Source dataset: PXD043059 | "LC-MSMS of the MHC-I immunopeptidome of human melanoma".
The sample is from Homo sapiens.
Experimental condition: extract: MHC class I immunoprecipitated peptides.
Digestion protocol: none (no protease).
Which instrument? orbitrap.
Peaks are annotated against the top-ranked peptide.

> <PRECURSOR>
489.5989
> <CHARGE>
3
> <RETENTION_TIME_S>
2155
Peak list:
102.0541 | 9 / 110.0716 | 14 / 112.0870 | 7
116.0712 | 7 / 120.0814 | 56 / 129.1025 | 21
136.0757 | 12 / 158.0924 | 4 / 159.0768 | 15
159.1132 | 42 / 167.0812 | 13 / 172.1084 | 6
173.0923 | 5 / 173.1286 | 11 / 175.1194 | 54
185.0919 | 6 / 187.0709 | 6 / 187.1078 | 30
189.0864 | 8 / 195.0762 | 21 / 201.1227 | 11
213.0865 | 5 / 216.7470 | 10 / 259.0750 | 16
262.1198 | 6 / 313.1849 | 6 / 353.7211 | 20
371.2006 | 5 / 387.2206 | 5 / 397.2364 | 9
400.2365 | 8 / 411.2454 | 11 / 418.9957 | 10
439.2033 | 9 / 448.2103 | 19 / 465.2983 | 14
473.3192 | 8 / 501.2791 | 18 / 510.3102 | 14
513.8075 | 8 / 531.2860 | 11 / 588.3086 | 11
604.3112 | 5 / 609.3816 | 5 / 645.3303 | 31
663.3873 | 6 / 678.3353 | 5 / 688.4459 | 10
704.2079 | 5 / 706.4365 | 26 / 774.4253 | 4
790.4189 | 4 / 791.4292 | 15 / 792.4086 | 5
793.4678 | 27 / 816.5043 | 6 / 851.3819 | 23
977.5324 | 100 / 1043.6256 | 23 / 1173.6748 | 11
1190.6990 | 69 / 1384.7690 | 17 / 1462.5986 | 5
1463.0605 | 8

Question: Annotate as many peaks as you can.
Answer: 175.1194 (y1), 473.3192 (y4), 688.4459 (y6), 816.5043 (y7), 465.2983 (y8++), 1043.6256 (y9), 1190.6990 (y10), 158.0924 (y1-NH3), 513.8075 (y9-NH3++), 1173.6748 (y10-NH3), 213.0865 (b2-CH4SO), 259.0750 (b2-H2O), 102.0541 (a1), 112.0870 (Imm-R-NH3), 120.0814 (Imm-F)

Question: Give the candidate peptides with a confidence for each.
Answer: EM(ox)FNLQSKAVKR
Chance of being right: 0.99
Likely also present: SVSPVVHVR/2 at m/z 490.29, with 187.1078 (b2), 411.2454 (y3), 609.3816 (y5), 706.4365 (y6), 793.4678 (y7)